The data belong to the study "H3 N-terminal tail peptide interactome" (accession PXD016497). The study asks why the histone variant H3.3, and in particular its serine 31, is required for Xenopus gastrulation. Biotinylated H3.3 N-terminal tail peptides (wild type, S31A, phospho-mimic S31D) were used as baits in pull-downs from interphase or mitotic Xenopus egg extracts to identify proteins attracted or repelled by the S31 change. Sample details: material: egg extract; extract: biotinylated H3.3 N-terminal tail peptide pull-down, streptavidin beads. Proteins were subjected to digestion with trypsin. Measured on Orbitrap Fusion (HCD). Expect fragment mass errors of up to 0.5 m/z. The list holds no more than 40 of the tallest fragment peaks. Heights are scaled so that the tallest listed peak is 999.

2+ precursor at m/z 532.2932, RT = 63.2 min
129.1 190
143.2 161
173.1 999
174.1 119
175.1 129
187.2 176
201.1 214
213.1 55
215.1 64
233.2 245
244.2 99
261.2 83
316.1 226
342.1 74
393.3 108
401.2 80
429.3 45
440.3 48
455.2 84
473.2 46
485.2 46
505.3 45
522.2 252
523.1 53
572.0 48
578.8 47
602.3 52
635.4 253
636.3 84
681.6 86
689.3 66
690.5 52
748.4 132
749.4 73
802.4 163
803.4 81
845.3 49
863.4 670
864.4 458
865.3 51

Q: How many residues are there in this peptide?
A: The peptide is 9 residues long.

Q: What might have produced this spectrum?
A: TVDLIEFAR, probability 0.99

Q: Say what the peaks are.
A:
ion	m/z
a2+	173.1
y7+	863.4
y7+ 13C	864.4
y5+	635.4
y4+	522.2
b3+	316.1
b2+	201.1
y6+	748.4
y1+	175.1
y3+	393.3
y5+ 13C	636.3
a4+	401.2
y6+ 13C	749.4
y4+ 13C	523.1
b4+	429.3
y4-NH3+	505.3

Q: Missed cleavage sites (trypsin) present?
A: There are none.

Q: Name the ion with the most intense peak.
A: Ion: a2+. m/z: 173.1. Corresponds to the first 2 residues (TV), charge 1+, minus CO.